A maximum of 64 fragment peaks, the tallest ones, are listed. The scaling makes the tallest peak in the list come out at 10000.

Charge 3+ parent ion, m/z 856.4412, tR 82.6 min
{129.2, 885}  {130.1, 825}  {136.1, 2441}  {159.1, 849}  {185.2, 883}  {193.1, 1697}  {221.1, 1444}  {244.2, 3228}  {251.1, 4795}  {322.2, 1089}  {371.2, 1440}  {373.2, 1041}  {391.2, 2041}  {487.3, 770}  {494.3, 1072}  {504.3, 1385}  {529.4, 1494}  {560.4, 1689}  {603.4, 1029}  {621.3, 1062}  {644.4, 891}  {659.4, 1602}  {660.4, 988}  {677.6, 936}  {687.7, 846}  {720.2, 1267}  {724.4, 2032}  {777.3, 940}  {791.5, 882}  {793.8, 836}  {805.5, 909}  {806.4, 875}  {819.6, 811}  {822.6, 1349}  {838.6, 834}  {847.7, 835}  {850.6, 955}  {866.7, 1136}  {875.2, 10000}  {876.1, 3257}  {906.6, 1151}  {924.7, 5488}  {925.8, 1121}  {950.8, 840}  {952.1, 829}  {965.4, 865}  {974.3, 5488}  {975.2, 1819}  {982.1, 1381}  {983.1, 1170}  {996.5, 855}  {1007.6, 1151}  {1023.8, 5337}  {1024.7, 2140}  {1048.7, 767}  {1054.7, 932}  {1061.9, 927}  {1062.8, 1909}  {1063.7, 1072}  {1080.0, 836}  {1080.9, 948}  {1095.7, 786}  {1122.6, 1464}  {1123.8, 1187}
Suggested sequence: GYTSLVVVPVGHHSVEDFN[Deamidated]ATLPK
Reliability: confident
Next best: none in contention
Modified residues: deamidation on N19
Elemental formula: C117H179N29O36
Monoisotopic mass: 2566.3068 Da
Precursor mass error: -1.9 ppm
Intensity explained: 51%
Backbone bonds with an ion: 11 of 23
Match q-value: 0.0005
Residues whose order the peaks leave open: G1-Y2, S4-L5, P9-E16, A20-L22, P23-K24
Peak identities: 129.2 (y1-H2O), 136.1 (Imm-Y), 193.1 (a2), 221.1 (b2), 244.2 (y2), 322.2 (b3), 391.2 (b4-H2O), 504.3 (b5-H2O), 529.4 (y5), 603.4 (b6-H2O), 621.3 (b6), 644.4 (y6), 777.3 (y14²⁺ or y22-H2O³⁺), 791.5 (y7), 819.6 (b8), 822.6 (b16-H2O²⁺), 850.6 (p-H2O³⁺), 875.2 (y16²⁺), 906.6 (y8), 924.7 (y17²⁺), 974.3 (y18²⁺), 1023.8 (y19²⁺), 1054.7 (b11-H2O), 1123.8 (y21²⁺)

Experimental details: The protease used was trypsin. Setup: Orbitrap Fusion, HCD. MS2 resolution: low (0.5 m/z tolerance).